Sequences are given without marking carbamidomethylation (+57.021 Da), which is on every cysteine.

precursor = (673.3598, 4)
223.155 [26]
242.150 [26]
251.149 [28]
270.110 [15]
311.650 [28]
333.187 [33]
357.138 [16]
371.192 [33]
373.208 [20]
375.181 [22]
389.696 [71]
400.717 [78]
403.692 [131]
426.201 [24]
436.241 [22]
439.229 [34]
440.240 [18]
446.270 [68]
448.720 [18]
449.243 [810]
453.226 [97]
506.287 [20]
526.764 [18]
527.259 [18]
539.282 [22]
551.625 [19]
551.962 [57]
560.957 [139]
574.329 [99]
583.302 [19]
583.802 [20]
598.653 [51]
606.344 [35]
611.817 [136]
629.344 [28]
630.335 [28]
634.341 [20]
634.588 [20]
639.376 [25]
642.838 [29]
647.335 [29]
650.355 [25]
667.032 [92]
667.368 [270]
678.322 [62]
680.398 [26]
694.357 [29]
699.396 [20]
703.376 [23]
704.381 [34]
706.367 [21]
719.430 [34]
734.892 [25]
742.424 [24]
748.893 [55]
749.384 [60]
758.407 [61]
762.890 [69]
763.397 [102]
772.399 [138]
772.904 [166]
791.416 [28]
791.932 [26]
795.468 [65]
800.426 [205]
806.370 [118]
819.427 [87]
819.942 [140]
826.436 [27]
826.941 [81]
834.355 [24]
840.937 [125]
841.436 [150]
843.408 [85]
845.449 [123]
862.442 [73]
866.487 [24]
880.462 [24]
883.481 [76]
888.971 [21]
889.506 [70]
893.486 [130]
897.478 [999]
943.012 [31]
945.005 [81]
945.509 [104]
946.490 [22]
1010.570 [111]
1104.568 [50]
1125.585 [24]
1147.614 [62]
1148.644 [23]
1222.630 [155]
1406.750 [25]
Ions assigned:
897.48 y8
449.24 y8^2+
800.43 y7
772.90 b14^2+ M+1
841.44 b15^2+ M+1
819.94 y14^2+
560.96 b15^3+
772.40 b14^2+
403.69 b8^2+
893.49 y15^2+
840.94 b15^2+
845.45 y22^3+
806.37 b8
1010.57 y9
763.40 b14-18^2+
574.33 y5
453.23 b9^2+
400.72 y7^2+
446.27 y4
1147.61 y10
598.65 b16^3+
333.19 y3
371.19 int. EQL
943.01 y16^2+
647.34 b12^2+
642.84 y11^2+
251.15 int. LH
826.44 y21^3+
223.16 int. LH-28
242.15 int. LQ
1406.75 b13
426.20 b5
880.46 y8-17
703.38 y6
539.28 int. PEQLA
888.97 b16-17^2+
706.37 b19^3+
583.80 b11^2+ M+1
699.40 y12^2+
634.34 y11-17^2+
583.30 b11^2+
440.24 y8-18^2+
526.76 b10^2+
270.11 int. GPD
Best hit: GVGPDKDHVFLQLHHLPPEQLASR
Reliability: 99%
Chemical formula: C121H188N36O34
Share of listed intensity explained: 64%
Cleavages seen: 17 of 23
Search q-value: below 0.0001
Measured neutral mass: 2689.410 Da

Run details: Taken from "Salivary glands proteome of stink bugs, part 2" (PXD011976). In terms of species, the sample is from Nezara viridula. Salivary gland proteomes of two phytophagous stink bugs, the invasive brown marmorated stink bug and the native southern green stink bug, were characterised by LC-MS/MS to compare salivary protein functions relevant to plant-insect interactions. This part of the dataset holds the southern green stink bug sample. Salivary glands from four mature females dissected, crushed and sonicated in extraction buffer; reduced, alkylated, cleaned up with a 2D Clean-Up Kit, digested in solution with trypsin; LC-MS/MS on Q Exactive Plus, positive ion mode. Protein cleavage by trypsin. Instrument of acquisition: Q Exactive Plus.